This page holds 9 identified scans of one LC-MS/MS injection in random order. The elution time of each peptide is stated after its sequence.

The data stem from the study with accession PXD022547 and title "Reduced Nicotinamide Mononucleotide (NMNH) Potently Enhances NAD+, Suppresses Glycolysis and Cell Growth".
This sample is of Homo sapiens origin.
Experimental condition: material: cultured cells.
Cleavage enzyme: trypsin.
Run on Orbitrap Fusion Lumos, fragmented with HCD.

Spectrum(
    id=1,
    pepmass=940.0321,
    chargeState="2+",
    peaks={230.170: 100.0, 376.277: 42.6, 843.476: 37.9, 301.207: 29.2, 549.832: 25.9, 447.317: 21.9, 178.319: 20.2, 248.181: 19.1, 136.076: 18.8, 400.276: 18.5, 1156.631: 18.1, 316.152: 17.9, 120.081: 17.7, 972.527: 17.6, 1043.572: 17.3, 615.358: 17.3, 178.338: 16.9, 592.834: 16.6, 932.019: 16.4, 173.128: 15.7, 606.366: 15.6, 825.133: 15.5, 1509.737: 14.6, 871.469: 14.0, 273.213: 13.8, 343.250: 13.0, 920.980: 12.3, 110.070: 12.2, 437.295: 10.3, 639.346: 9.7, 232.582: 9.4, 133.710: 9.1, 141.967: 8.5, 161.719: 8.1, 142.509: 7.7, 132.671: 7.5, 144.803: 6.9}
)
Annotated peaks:
y1 376.277
y2 447.317
b1 301.207
b2 400.276
b4 615.358
b6 843.476
b7 972.527
b8 1043.572
b9 1156.631
a1 273.213
imm. F 120.081
cleaved tag 230.170
Putative peptide: [TMT6plex]-AVNTLN[Deamidated]EALEFAK[TMT6plex]
ID confidence: very likely
RT: 81.9 min

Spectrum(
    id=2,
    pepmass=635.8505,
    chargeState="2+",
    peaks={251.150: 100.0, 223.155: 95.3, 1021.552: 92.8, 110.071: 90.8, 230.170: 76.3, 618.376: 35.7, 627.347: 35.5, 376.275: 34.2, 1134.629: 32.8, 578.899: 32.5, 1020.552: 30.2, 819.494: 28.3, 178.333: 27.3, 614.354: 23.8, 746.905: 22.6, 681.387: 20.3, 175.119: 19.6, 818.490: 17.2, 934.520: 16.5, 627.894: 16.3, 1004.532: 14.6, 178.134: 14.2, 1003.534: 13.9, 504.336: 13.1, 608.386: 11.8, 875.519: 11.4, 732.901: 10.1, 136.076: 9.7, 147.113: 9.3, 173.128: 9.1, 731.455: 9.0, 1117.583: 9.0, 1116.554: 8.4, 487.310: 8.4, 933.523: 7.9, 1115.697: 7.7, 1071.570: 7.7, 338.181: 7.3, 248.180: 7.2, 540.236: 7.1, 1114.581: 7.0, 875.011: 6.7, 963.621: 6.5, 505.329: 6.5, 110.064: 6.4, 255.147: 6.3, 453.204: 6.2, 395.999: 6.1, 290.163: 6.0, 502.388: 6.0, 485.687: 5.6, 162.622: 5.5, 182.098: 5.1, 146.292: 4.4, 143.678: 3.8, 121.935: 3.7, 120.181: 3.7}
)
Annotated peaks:
y1 376.275
y2 504.336
y3 618.376
y4 731.455
y5 818.490
y6 933.523
y7 1020.552
b2 251.150
b3 338.181
b4 453.204
b5 540.236
y2-NH3 487.310
y7-NH3 1003.534
a2 223.155
imm. H 110.071
cleaved tag 230.170
y7-NH3 M+1 1004.532
Putative peptide: HLSDSINQK[TMT6plex]
ID confidence: near certain
RT: 22.6 min

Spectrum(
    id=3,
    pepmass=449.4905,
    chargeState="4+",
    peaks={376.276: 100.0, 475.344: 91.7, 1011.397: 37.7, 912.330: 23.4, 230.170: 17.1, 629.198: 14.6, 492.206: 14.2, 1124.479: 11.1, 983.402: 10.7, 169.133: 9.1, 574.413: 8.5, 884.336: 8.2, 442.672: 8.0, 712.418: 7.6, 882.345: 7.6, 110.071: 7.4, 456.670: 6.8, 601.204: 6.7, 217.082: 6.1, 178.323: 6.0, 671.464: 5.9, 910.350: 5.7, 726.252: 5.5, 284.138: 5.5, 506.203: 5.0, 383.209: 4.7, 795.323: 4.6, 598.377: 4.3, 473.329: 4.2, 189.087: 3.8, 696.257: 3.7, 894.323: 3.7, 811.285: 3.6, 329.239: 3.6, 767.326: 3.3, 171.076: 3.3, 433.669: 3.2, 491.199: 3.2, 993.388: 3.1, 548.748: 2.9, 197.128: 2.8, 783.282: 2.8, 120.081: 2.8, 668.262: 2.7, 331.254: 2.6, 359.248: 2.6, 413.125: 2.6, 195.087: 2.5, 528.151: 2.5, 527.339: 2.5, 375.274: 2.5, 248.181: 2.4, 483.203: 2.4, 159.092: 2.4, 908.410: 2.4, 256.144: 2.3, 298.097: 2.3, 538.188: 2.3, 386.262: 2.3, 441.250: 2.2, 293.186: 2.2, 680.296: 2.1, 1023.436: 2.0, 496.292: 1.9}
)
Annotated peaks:
y1 376.276
y2 475.344
y3 574.413
y4 671.464
b2 217.082
b5 629.198
b6 726.252
b7 912.330
b7 2+ 456.670
b8 1011.397
b8 2+ 506.203
b9 1124.479
y1-NH3 359.248
b7-H2O 894.323
b8-H2O 993.388
a2 189.087
a5 601.204
a7 884.336
a8 983.402
int PV-CO 169.133
int PV 197.128
int PW-CO 256.144
int PW 284.138
int C[Carbamidomethyl]H 298.097
int PWV 383.209
int DC[Carbamidomethyl]H 413.125
int PWVL 496.292
int DDC[Carbamidomethyl]H 528.151
imm. H 110.071
imm. W 159.092
cleaved tag 230.170
Putative peptide: TDDC[Carbamidomethyl]HPWVLPVVK[TMT6plex]
ID confidence: near certain
RT: 62.0 min

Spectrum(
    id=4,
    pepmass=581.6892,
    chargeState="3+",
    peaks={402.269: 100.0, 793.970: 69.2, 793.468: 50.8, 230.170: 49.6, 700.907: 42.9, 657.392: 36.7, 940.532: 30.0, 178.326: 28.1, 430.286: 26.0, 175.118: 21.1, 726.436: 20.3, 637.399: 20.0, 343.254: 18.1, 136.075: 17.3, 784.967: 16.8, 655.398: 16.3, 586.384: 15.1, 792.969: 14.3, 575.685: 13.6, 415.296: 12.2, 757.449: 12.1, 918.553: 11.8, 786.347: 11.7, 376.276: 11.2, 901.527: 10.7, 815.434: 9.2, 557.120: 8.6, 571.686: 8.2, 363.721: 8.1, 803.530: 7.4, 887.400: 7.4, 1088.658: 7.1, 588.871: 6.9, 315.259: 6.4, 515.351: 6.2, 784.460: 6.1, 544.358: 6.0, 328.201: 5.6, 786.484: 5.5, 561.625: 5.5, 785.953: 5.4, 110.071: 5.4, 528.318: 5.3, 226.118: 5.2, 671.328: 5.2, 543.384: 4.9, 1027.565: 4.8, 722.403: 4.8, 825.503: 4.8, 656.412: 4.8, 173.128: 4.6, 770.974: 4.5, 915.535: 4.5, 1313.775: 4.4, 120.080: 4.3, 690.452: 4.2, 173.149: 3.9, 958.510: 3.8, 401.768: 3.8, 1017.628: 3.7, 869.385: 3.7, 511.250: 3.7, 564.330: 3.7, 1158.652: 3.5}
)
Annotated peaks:
y1 175.118
y5 803.530
y5 2+ 402.269
y6 918.553
y7 1017.628
y8 1088.658
y10 1313.775
y10 2+ 657.392
y11 2+ 700.907
b1 343.254
b2 430.286
b4 655.398
b5 726.436
b6 825.503
b7 940.532
b8 1027.565
b11 2+ 784.967
y2-NH3 515.351
y3-NH3 586.384
y6-NH3 901.527
a1 315.259
p-H2O 3+ 575.685
int PQ 226.118
int PQAVN[Deamidated] 511.250
cleaved tag 230.170
Putative peptide: [TMT6plex]-LSPQAVN[Deamidated]SIAK[TMT6plex]R
ID confidence: near certain
RT: 46.9 min

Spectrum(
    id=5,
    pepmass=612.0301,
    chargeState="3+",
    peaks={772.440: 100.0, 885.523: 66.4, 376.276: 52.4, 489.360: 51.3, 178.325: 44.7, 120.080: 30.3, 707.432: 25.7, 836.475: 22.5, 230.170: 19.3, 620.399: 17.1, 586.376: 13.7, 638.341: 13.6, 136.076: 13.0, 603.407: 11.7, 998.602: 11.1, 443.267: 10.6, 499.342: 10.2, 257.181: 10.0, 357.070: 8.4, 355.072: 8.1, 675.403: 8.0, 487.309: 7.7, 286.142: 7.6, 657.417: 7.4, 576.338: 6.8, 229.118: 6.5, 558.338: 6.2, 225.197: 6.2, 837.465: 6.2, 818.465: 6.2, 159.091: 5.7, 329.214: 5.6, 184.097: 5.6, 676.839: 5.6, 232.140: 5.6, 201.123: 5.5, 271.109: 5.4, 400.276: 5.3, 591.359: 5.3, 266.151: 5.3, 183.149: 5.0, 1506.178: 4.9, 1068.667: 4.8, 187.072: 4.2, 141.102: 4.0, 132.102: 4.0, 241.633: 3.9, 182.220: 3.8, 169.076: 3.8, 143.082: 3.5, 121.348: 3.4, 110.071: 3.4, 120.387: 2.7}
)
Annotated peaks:
y1 376.276
y2 489.360
y3 620.399
y4 707.432
y5 836.475
b2 400.276
b3 487.309
b4 586.376
b5 657.417
b6 772.440
b7 885.523
b8 998.602
y5-H2O 818.465
int AD 187.072
int LS 201.123
int DL 229.118
int VAD 286.142
cleaved tag 230.170
Putative peptide: [TMT6plex]-GLSVADLIESMLK[TMT6plex]
ID confidence: near certain
RT: 107.5 min

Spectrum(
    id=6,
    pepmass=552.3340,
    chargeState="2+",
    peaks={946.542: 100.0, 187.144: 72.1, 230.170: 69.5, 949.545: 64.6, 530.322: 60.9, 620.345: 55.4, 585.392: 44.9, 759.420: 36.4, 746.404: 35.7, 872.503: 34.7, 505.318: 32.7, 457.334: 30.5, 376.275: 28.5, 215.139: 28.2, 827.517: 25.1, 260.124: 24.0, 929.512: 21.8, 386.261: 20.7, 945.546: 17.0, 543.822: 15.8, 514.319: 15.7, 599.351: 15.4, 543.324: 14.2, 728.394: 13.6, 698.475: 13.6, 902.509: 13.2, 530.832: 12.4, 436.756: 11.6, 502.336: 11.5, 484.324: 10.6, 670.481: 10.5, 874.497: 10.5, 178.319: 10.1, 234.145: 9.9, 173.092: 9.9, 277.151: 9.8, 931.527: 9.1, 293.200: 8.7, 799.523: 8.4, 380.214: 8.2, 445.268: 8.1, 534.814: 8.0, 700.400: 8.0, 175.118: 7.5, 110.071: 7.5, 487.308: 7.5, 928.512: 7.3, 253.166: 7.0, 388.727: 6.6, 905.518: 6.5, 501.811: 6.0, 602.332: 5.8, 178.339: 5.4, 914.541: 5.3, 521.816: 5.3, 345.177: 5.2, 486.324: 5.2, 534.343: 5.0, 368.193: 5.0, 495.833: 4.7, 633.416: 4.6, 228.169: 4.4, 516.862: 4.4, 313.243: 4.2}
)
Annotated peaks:
y1 376.275
y2 505.318
y3 620.345
y4 2+ 388.727
y5 2+ 445.268
y6 2+ 501.811
b2 215.139
b4 484.324
b5 599.351
b6 728.394
y2-H2O 487.308
y3-H2O 602.332
y4-NH3 759.420
y4-NH3 2+ 380.214
y5-NH3 872.503
y5-NH3 2+ 436.756
a2 187.144
a6 700.400
p-H2O 2+ 543.324
p-NH3 2+ 543.822
cleaved tag 230.170
Putative peptide: TLLRDEK[TMT6plex]
ID confidence: near certain
RT: 23.2 min

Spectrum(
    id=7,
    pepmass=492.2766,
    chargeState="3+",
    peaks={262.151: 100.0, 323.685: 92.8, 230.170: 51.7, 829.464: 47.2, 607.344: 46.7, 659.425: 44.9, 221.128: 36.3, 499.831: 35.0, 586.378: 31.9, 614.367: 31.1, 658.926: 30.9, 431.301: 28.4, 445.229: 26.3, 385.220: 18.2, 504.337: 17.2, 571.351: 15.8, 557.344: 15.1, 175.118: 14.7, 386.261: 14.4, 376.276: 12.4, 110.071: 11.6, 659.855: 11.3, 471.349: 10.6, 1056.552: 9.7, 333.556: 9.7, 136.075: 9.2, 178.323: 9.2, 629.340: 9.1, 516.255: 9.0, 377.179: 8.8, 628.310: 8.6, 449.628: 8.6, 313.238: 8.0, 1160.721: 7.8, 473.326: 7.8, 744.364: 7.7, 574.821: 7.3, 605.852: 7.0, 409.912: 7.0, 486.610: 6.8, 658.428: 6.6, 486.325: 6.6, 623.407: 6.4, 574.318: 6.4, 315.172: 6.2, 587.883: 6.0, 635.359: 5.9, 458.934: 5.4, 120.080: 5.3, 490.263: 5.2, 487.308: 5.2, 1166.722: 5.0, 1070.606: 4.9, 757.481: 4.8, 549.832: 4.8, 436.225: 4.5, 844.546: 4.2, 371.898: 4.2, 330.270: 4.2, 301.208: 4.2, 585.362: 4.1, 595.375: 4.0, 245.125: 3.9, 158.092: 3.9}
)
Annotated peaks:
y1 175.118
y2 262.151
y3 377.179
y5 2+ 323.685
y7 2+ 445.229
b2 471.349
b3 586.378
b5 829.464
b7 2+ 549.832
b8 2+ 607.344
y1-NH3 158.092
y2-NH3 245.125
y4-NH3 516.255
y5-NH3 629.340
y5-NH3 2+ 315.172
y6-NH3 744.364
y7-H2O 2+ 436.225
p-NH3 3+ 486.610
int DLR 385.220
cleaved tag 230.170
Putative peptide: LK[TMT6plex]DQDLRDSR
ID confidence: near certain
RT: 18.8 min

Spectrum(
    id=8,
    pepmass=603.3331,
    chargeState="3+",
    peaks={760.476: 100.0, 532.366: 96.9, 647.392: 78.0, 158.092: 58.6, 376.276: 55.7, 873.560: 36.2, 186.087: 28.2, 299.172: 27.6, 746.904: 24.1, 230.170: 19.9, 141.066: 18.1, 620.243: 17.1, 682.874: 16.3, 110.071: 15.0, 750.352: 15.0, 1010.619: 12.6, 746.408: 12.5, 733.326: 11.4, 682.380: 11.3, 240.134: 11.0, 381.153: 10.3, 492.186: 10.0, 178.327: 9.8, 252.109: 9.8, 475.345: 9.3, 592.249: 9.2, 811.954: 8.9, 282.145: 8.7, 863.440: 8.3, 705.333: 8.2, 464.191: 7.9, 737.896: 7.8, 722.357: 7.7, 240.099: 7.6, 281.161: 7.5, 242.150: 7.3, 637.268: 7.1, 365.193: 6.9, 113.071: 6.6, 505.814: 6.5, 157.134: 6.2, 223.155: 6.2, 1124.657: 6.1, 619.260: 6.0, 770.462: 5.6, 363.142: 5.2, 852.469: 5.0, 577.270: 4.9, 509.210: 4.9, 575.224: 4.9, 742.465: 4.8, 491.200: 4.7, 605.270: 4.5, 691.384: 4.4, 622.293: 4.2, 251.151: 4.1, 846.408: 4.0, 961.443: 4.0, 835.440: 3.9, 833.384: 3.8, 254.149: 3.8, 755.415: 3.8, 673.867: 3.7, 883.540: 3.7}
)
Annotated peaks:
y1 376.276
y2 475.345
y3 532.366
y4 647.392
y5 760.476
y6 873.560
y7 1010.619
y7 2+ 505.814
y8 1124.657
y10 2+ 691.384
y11 2+ 755.415
y12 2+ 811.954
b2 186.087
b3 299.172
y5-H2O 742.465
y10-H2O 2+ 682.380
y10-NH3 2+ 682.874
y11-H2O 2+ 746.408
y11-NH3 2+ 746.904
b3-H2O 281.161
b3-NH3 282.145
a2 158.092
int HI-CO 223.155
int LQ 242.150
int HI 251.151
int NH 252.109
int ENH-H2O 363.142
int NHI 365.193
int ENH 381.153
int QENH 509.210
imm. H 110.071
cleaved tag 230.170
Putative peptide: NALQQENHIIDGVK[TMT6plex]
ID confidence: near certain
RT: 39.8 min

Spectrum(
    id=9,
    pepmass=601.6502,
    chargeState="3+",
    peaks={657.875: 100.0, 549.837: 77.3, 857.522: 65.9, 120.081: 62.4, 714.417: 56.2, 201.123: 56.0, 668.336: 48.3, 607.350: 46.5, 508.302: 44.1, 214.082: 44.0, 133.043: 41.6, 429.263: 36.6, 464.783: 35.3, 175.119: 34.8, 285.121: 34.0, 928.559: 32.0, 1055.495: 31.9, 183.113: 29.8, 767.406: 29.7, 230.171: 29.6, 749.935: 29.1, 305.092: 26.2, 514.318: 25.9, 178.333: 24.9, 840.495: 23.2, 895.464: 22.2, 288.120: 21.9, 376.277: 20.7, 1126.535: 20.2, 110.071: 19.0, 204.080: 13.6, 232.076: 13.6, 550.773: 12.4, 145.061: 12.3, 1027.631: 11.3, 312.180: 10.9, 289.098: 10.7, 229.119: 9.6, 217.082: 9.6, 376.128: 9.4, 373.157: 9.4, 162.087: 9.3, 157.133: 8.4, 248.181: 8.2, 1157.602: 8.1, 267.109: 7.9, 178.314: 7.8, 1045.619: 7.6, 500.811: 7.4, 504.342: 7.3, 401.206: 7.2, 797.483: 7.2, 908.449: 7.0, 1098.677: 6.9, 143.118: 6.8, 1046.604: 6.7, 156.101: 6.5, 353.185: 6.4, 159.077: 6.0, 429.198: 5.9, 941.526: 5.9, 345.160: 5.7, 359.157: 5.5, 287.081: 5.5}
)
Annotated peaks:
y1 175.119
y6 857.522
y6 2+ 429.263
y7 928.559
y7 2+ 464.783
y8 1027.631
y8 2+ 514.318
y9 2+ 549.837
y10 2+ 607.350
y11 2+ 657.875
y12 2+ 714.417
y13 2+ 749.935
b2 145.061
b3 305.092
b4 376.128
y6-NH3 840.495
b3-H2O 287.081
int C[Carbamidomethyl]A-CO 204.080
int TD 217.082
int C[Carbamidomethyl]A 232.076
int TDA 288.120
int GC[Carbamidomethyl]A 289.098
int C[Carbamidomethyl]AL 345.160
int ALTD 401.206
imm. C(cam) 133.043
cleaved tag 230.171
Putative peptide: SGC[Carbamidomethyl]ALTDAVAPGNK[TMT6plex]GR
ID confidence: near certain
RT: 31.9 min